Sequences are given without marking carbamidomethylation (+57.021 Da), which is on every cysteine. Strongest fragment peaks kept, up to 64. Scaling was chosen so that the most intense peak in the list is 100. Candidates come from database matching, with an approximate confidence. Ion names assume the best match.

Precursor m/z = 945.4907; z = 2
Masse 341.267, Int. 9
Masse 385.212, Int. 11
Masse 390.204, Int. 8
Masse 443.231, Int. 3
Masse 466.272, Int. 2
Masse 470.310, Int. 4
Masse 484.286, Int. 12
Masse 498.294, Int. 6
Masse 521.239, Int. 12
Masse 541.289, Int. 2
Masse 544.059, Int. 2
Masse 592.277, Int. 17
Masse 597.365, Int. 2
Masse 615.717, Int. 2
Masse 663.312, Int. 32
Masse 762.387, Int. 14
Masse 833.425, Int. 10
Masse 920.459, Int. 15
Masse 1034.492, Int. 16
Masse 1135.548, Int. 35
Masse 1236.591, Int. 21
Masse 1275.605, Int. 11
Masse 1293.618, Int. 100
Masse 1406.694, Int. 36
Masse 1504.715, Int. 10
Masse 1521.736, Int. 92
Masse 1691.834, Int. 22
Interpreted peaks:
  390.20 y_4
  521.24 y_5
  592.28 y_6
  663.31 y_7
  762.39 y_8
  833.43 y_9
  920.46 y_10
  1034.49 y_11
  1135.55 y_12
  1236.59 y_13
  1293.62 y_14
  1406.69 y_15
  1521.74 y_16
  1691.83 y_18
  484.29 b_5
  597.37 b_6
  1275.61 y_14-H2O
  1504.72 y_16-NH3
  466.27 b_5-H2O
  385.21 int(VGID)
Assignment: VVGIDLGTTNSAVAAMEGGK
Match confidence: 99%
Other possibilities: -
PTMs: none; Elemental formula: C79H136N22O29S; Calculated monoisotopic mass: 1888.9564 Da; Precursor mass error: +5.5 ppm; Share of listed intensity explained: 94%; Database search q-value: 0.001; Observed mass: 1888.967 Da

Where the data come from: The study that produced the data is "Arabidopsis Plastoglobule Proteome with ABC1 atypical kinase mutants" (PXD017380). The specimen is from Arabidopsis thaliana. Conditions of this sample: strain: Col-0; time: 2.5 weeks growth; medium: soil, 16 hour photoperiod. Digestion enzyme: trypsin. Spectra from Q Exactive.